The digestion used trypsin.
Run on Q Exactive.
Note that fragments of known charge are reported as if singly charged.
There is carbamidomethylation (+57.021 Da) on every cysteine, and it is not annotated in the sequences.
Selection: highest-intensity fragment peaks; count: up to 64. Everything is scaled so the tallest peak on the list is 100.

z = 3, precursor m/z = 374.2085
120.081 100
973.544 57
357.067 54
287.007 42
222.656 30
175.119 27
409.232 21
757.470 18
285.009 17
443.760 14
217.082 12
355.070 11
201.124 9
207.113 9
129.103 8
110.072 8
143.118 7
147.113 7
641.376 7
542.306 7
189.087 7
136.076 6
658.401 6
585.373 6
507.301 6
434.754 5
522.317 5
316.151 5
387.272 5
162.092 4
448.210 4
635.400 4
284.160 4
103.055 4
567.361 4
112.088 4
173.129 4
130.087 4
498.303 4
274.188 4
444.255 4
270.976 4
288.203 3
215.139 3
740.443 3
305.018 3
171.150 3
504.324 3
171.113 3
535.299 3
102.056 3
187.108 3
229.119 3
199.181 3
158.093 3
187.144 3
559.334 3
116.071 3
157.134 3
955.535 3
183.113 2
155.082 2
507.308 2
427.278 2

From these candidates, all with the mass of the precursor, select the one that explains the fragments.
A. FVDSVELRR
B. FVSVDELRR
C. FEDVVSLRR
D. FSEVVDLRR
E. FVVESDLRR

D
The matched b and y ions number 3 for A, 3 for B, 3 for C, 7 for D and 4 for E.

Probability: 99%
Marked peaks: [(175.119, "y1"), (222.656, "y3 2+"), (559.334, "y4"), (658.401, "y5"), (757.470, "y6"), (443.760, "y7 2+"), (973.544, "y8"), (158.093, "y1-NH3"), (427.278, "y3-NH3"), (542.306, "y4-NH3"), (641.376, "y5-NH3"), (740.443, "y6-NH3"), (434.754, "y7-H2O 2+"), (955.535, "y8-H2O"), (207.113, "a2"), (189.087, "internal SE-CO"), (201.124, "internal EV-CO"), (217.082, "internal SE"), (229.119, "internal EV"), (316.151, "internal SEV"), (102.056, "Imm-E"), (112.088, "Imm-R-NH3"), (120.081, "Imm-F")]